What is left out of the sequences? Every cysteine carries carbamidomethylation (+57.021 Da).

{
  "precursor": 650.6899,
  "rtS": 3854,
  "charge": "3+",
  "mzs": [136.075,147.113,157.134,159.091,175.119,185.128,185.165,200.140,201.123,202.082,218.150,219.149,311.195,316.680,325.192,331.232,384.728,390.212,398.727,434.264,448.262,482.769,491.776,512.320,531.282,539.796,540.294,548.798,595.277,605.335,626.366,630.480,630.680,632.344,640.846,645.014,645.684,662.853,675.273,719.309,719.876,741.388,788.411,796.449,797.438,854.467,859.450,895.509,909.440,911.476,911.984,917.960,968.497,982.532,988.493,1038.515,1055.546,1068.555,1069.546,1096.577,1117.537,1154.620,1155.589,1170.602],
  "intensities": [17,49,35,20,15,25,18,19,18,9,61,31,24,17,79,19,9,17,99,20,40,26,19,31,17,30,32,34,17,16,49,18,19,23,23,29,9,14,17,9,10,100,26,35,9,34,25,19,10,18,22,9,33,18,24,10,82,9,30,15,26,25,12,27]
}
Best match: KGLNVHFVSNIDGTHLAK, secure, 99%
Modified residues: none
Mass error: -0.2 ppm
Share of listed intensity explained: 71%
Bonds covered: 12 of 17
From protein: Glucose-6-phosphate isomerase (NEMVEDRAFT_v1g189712, A7SGU1)
Measured neutral mass: 1949.048 Da
Stretches of unproven order: G2-V5, G13-H15
Explained peaks: {"y1 +K": 147.113, "y2 +A": 218.150, "y3 +L": 331.232, "y6 +GTH": 626.366, "y7 +D": 741.388, "y8 +I": 854.467, "y9 +N": 968.497, "y10 +S": 1055.546, "y11 +V": 1154.620, "y13^2 +HF": 719.876, "y17^2": 911.476, "b5": 512.320, "b6^2 +H": 325.192, "b7 +F": 796.449, "b7^2": 398.727, "b8 +V": 895.509, "b8^2": 448.262, "b9 +S": 982.532, "b9^2": 491.776, "b10 +N": 1096.577, "b10^2": 548.798, "b11^2 +I": 605.335, "b12^2 +D": 662.853, "y2-H2O": 200.140, "y2-NH3": 201.123, "y10-NH3": 1038.515, "b6-NH3": 632.344, "b6-NH3^2": 316.680, "b7-NH3^2": 390.212, "b9-H2O^2": 482.769, "b10-H2O^2": 539.796, "b10-NH3^2": 540.294, "prec-NH3^3": 645.014, "internal LA-CO": 157.134, "internal LA": 185.128, "internal SN": 202.082, "y17^2+i": 911.984}

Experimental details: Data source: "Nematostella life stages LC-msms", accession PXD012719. This sample is of Nematostella vectensis origin. Peptides were generated by digestion with trypsin. Recorded with HCD fragmentation (instrument: Q Exactive).